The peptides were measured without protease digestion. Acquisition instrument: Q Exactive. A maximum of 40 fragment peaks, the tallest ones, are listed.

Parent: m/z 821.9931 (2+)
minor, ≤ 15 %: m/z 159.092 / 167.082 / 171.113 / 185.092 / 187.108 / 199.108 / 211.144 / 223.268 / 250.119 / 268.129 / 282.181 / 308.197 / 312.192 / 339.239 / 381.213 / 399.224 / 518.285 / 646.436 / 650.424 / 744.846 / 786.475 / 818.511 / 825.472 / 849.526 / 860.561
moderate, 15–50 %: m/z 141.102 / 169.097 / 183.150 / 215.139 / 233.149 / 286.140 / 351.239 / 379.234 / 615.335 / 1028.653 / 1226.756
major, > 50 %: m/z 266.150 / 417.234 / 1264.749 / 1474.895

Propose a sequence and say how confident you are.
{"APPLPIKTPIPTPSTL": "very high, 99%"}

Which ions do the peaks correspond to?
a2	141.102
int. PS-H2O	167.082
b2	169.097
int. TP-CO	171.113
int. PL-CO	183.150
int. PS	185.092
int. TP	199.108
int. PL	211.144
y2-H2O	215.139
y2	233.149
b3	266.150
int. TPS-H2O	268.129
int. TPS	286.140
int. PPL	308.197
int. TPI	312.192
int. PIK	339.239
a4	351.239
b4	379.234
y4-H2O	399.224
y4	417.234
y5	518.285
y6	615.335
int. PLPIKT	650.424
y15 2+	786.475
b8	818.511
y8	825.472
b10	1028.653
b12	1226.756
y12	1264.749
y14	1474.895

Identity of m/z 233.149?
At m/z 233.149: y2, corresponding to the last 2 residues (TL), charge 1+.